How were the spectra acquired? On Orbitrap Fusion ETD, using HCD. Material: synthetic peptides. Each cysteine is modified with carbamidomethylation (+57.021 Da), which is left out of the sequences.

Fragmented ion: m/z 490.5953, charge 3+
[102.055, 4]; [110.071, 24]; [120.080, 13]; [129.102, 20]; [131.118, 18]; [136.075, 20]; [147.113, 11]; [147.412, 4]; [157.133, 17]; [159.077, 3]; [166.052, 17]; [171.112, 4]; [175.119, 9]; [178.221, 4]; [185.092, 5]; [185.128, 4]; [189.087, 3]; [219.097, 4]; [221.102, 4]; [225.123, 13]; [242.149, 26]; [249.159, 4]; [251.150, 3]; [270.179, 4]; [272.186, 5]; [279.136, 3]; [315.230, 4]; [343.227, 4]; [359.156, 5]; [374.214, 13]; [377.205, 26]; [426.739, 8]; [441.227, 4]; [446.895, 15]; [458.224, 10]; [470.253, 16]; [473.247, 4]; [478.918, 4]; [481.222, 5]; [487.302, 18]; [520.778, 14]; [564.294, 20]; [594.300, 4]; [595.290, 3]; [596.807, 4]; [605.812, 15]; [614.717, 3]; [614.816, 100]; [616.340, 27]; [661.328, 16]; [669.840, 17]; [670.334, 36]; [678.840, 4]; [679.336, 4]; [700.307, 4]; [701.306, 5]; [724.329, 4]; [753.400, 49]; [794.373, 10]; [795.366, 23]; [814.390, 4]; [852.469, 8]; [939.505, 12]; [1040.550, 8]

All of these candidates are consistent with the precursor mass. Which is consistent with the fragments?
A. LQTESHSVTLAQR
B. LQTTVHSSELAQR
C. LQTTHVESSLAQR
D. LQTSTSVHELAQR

Answer: D, LQTSTSVHELAQR. b and y ions with a match: 7 for A, 8 for B, 7 for C and 16 for D.

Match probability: 99%
Ions assigned:
| m/z | ion |
|---|---|
| 102.055 | E immonium |
| 110.071 | H immonium |
| 157.133 | int LA-CO |
| 175.119 | y1 |
| 185.128 | int LA |
| 189.087 | int TS |
| 225.123 | b2-NH3 |
| 242.149 | b2 |
| 374.214 | y3 |
| 377.205 | y6++ |
| 426.739 | y7++ |
| 470.253 | y8++ |
| 487.302 | y4 |
| 520.778 | y9++ |
| 564.294 | y10++ |
| 605.812 | y11-H2O++ |
| 614.816 | y11++ |
| 616.340 | y5 |
| 669.840 | y12-H2O++ |
| 670.334 | y12-NH3++ |
| 678.840 | y12++ |
| 679.336 | y12++ 13C |
| 753.400 | y6 |
| 852.469 | y7 |
| 939.505 | y8 |
| 1040.550 | y9 |